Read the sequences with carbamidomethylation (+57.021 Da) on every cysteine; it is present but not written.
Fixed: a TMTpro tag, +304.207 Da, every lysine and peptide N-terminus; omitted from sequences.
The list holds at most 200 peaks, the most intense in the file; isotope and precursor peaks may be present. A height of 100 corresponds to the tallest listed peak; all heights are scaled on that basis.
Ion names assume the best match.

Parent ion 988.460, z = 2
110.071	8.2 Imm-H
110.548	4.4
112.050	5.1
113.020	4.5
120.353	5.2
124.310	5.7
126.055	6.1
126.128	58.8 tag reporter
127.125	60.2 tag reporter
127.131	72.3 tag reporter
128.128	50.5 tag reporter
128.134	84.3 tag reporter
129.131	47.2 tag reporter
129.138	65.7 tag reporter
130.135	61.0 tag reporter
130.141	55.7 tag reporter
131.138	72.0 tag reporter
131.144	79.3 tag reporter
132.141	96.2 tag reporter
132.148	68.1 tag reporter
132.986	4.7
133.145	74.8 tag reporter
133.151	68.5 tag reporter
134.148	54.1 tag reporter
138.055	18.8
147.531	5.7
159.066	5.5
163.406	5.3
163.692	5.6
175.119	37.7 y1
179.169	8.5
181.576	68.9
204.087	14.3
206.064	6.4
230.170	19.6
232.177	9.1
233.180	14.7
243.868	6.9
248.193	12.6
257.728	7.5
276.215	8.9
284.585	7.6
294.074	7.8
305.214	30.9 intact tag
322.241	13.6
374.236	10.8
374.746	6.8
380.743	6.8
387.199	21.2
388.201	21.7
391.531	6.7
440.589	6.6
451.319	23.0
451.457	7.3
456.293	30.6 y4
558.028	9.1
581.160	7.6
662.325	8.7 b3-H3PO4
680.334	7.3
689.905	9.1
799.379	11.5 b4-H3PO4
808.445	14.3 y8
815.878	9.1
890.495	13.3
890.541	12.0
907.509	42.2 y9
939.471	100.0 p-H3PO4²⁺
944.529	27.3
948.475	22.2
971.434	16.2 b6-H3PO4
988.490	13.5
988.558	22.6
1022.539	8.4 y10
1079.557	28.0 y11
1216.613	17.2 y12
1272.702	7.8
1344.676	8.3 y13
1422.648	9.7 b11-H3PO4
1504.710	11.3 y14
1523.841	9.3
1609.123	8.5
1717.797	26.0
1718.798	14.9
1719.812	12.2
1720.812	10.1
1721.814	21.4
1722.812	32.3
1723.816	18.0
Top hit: S[+79.9663]CQHGDVSAGHPLAR (confident)
PTMs: phosphorylation on S1; Chemical formula: C72[13C]7H128N25[15N]2O28PS; Matched intensity: 67%; Backbone bonds with an ion: 9 of 14; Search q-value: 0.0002; Source protein: FYVE, RhoGEF and PH domain-containing protein 6 (Fgd6, Q69ZL1); Residues: 629-643; Neutral mass: 1974.905 Da; Residues the ladder does not order: S8-H11, P12-A14

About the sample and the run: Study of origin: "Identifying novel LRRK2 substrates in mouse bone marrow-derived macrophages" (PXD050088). Source species: Mus musculus. The protein sample was treated with trypsin for digestion. The instrument in this experiment was Orbitrap Eclipse; ions were fragmented by HCD.